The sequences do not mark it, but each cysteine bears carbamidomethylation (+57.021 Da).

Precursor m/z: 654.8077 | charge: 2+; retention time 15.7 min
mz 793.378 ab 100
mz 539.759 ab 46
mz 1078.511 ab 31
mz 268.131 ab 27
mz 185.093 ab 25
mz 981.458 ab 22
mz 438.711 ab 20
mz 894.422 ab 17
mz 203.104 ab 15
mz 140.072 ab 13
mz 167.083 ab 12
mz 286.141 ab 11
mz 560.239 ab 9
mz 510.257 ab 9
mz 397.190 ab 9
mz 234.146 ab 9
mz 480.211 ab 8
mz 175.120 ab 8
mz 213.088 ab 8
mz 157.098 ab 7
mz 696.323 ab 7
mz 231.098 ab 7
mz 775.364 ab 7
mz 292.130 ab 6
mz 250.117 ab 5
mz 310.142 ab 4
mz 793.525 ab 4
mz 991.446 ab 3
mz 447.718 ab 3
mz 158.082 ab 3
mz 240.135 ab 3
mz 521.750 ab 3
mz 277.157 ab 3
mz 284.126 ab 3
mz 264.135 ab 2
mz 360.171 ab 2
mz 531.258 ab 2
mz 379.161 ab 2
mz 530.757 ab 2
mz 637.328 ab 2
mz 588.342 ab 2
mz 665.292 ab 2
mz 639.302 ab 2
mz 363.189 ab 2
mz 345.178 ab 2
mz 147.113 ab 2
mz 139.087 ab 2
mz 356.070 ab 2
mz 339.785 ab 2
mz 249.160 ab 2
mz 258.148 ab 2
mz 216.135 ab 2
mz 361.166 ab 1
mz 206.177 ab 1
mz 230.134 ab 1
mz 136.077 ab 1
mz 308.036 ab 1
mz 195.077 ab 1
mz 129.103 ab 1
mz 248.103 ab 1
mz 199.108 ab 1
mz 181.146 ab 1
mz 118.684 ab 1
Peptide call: ETPSTPGEFESK (prob. 0.99)
Modifications: none
Formula: C56H85N13O23
Calculated monoisotopic mass: 1307.5881 Da
Error: +9.7 ppm
Share of listed intensity explained: 82%
From protein: Sulfotransferase 4A1 (SULT4A1, Q9BR01)
Taxon: Homo sapiens
Observed mass: 1307.601 Da
Marked peaks:
mz,ion
793.38,y7
539.76,y10++
1078.51,y10
268.13,TPS-H2O internal
185.09,PS internal
981.46,y9
438.71,y8-H2O++
894.42,y8
203.10,a2
167.08,PS-H2O internal
286.14,TPS internal
560.24,PGEFE internal
510.26,y4
397.19,y7++
234.15,y2
213.09,b2-H2O
157.10,PS-CO internal
696.32,y6
231.10,b2
775.36,y7-H2O
310.14,b3-H2O
447.72,y8++
284.13,PGE internal
531.26,y10-H2O++ iso1
530.76,y10-H2O++
639.30,y5
363.19,y3
345.18,y3-H2O
147.11,y1
216.14,y2-H2O
129.10,y1-H2O
199.11,TP internal

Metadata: The sample was prepared from Homo sapiens. Ion dissociation was performed by HCD.